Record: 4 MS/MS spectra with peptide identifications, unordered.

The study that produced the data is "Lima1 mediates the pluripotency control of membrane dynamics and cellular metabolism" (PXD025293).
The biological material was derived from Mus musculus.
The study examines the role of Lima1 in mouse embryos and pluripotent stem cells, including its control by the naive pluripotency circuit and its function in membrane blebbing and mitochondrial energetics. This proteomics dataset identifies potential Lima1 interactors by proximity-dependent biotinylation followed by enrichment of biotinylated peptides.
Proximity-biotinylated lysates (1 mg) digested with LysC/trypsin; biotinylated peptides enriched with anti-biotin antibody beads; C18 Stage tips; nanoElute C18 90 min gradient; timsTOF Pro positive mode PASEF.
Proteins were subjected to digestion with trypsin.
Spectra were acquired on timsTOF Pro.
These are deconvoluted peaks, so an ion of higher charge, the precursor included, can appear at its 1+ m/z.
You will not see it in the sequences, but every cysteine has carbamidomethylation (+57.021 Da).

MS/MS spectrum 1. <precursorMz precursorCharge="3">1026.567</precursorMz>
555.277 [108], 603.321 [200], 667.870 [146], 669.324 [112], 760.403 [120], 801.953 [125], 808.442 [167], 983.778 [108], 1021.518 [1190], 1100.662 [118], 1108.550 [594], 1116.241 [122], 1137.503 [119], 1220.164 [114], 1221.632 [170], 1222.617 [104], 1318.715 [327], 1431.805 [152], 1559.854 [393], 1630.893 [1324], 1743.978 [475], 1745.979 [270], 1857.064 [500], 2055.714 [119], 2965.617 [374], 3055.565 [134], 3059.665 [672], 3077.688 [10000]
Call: IPQVTTHWLEILQALLLSPNQELQHR, very likely, 90%
Peak assignments: 1021.518 -> y8, 1108.550 -> y9, 1221.632 -> y10, 667.870 -> y11(2+), 603.321 -> b10(2+), 1318.715 -> b11, 1431.805 -> b12, 1559.854 -> b13, 1630.893 -> b14, 1743.978 -> b15, 1857.064 -> b16, 760.403 -> b7-NH3, 3077.688 -> prec

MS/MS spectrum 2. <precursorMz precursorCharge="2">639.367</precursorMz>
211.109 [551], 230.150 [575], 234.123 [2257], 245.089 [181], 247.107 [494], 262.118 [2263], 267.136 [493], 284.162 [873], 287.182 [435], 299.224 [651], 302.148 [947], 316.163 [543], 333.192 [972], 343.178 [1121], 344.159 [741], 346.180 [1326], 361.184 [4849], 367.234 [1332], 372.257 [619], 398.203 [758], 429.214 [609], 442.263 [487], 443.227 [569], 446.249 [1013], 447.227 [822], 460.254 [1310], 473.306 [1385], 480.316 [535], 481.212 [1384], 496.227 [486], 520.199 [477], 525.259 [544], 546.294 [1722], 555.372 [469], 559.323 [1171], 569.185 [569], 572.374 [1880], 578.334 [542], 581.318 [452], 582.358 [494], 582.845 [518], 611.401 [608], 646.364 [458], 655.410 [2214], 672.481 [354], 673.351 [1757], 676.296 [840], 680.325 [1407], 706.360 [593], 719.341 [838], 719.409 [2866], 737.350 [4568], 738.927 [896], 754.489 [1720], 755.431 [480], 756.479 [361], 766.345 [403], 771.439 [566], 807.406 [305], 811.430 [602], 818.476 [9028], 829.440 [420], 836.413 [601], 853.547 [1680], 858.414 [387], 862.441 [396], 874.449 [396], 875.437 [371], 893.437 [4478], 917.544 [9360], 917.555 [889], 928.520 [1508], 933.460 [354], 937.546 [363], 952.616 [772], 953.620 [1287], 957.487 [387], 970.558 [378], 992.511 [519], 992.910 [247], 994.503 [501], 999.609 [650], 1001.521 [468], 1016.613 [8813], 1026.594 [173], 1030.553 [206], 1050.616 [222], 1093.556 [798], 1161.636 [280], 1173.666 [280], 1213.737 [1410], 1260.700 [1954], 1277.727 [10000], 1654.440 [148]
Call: NFVVVM(+15.99)VTKPK, near certain, 99%
Peak assignments: 372.257 -> y3, 473.306 -> y4, 572.374 -> y5, 719.409 -> y6, 818.476 -> y7, 917.544 -> y8, 1016.613 -> y9, 262.118 -> b2, 361.184 -> b3, 460.254 -> b4, 559.323 -> b5, 706.360 -> b6, 655.410 -> y6-CH4SO, 853.547 -> y8-CH4SO, 952.616 -> y9-CH4SO, 245.089 -> b2-NH3, 343.178 -> b3-H2O, 344.159 -> b3-NH3, 443.227 -> b4-NH3, 234.123 -> a2, 333.192 -> a3, 1277.727 -> prec, 230.150 -> internal-TK, 346.180 -> internal-VVM(+15.99), 447.227 -> internal-VM(+15.99)VT

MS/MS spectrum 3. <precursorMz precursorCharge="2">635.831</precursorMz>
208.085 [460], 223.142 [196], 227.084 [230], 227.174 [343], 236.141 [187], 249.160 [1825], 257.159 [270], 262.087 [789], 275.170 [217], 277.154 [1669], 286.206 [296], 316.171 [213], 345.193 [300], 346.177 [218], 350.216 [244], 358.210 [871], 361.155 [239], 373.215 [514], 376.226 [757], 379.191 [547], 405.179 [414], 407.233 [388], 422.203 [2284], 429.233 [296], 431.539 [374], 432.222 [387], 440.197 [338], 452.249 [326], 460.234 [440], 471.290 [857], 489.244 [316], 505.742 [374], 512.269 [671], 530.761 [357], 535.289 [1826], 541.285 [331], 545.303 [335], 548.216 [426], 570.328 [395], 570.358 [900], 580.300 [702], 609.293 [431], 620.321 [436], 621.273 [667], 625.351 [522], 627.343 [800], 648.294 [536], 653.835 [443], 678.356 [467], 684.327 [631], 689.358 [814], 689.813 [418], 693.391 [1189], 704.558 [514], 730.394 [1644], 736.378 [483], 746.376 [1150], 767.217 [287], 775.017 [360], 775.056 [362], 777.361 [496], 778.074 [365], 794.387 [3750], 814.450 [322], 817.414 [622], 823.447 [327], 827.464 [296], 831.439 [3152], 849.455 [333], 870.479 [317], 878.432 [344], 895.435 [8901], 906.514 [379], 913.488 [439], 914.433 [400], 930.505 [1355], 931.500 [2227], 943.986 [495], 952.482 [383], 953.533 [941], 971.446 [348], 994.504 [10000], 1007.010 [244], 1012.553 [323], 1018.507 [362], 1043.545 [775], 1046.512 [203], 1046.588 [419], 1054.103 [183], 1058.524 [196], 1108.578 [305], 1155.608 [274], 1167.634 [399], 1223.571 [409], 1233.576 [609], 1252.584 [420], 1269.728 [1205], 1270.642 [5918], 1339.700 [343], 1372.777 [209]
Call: YIVTCVIM(+15.99)QK, near certain, 99%
Peak assignments: 275.170 -> y2, 422.203 -> y3, 535.289 -> y4, 794.387 -> y6, 895.435 -> y7, 994.504 -> y8, 277.154 -> b2, 376.226 -> b3, 849.455 -> b7, 257.159 -> y2-H2O, 405.179 -> y3-NH3, 471.290 -> y4-CH4SO, 570.358 -> y5-CH4SO, 730.394 -> y6-CH4SO, 777.361 -> y6-NH3, 930.505 -> y8-CH4SO, 489.244 -> y8-NH3(2+), 358.210 -> b3-H2O, 831.439 -> b7-H2O, 249.160 -> a2, 262.087 -> internal-TC, 361.155 -> internal-VTC

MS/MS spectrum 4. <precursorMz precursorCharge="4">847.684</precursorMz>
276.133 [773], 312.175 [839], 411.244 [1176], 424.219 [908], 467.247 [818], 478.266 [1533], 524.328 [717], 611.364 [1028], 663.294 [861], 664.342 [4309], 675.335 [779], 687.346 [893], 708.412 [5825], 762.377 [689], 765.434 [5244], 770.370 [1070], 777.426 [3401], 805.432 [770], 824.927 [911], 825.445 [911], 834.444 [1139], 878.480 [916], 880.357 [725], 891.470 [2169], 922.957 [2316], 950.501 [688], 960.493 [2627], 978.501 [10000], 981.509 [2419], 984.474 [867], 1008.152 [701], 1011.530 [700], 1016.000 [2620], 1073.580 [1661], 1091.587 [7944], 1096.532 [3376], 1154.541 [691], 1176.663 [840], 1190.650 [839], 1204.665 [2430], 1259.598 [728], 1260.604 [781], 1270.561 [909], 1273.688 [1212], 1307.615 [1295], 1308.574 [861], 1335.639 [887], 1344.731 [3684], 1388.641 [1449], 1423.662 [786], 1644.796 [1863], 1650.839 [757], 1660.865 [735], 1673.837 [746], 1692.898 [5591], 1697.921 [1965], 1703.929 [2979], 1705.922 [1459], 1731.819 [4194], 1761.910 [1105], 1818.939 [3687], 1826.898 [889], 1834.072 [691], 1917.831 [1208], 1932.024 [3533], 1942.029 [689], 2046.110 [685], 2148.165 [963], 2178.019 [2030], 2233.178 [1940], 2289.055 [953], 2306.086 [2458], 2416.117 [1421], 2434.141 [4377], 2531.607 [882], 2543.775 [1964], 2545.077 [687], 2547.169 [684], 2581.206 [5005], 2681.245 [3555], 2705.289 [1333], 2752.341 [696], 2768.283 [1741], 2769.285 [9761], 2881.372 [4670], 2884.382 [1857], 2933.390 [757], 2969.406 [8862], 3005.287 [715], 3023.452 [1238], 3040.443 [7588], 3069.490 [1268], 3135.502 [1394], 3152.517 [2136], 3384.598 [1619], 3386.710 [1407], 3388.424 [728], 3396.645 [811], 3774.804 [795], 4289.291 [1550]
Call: QNVVFSSETYSTLIGLLLSKDDFTQAM(+15.99)HVK, very likely, 90%
Peak assignments: 1335.639 -> y11, 824.927 -> y14(2+), 1761.910 -> y15, 1818.939 -> y16, 1932.024 -> y17, 1073.580 -> y19(2+), 2233.178 -> y20, 675.335 -> b6, 762.377 -> b7, 1697.921 -> y15-CH4SO, 424.219 -> b4-NH3